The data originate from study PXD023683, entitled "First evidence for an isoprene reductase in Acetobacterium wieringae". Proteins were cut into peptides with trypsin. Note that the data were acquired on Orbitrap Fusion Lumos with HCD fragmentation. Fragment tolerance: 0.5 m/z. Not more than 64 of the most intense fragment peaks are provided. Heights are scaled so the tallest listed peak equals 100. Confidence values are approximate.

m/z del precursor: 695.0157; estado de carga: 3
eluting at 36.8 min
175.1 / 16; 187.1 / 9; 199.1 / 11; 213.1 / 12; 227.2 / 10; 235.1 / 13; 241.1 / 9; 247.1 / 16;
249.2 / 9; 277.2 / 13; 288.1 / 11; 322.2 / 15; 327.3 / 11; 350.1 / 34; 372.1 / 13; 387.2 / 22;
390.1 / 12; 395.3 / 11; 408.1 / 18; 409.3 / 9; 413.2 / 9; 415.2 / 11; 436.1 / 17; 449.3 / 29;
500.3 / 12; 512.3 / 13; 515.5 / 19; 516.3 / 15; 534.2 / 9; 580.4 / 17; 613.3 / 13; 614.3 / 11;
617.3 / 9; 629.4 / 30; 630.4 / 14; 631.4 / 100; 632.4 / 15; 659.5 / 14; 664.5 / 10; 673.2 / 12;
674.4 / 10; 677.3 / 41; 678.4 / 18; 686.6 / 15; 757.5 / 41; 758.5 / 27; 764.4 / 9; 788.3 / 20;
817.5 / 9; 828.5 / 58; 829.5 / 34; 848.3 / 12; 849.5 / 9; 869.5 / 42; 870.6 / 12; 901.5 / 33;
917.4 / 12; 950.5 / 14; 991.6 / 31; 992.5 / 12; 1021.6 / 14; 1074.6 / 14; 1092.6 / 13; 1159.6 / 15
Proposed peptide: YITQEEADAAYAQELVIR, probability 99%
Modified residues: none
Precursor error: -0.8 ppm
Intensity explained: 31%
Bond coverage: 11 of 17
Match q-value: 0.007
Matched peaks: 175.1 y1 | 249.2 a2 | 277.2 b2 | 288.1 y2 | 350.1 a3 | 387.2 y3 | 500.3 y4 | 629.4 y5 | 630.4 y5 isotope | 757.5 y6 | 764.4 b6 | 828.5 y7 | 829.5 y7 isotope | 950.5 b8 | 991.6 y8 | 992.5 y8 isotope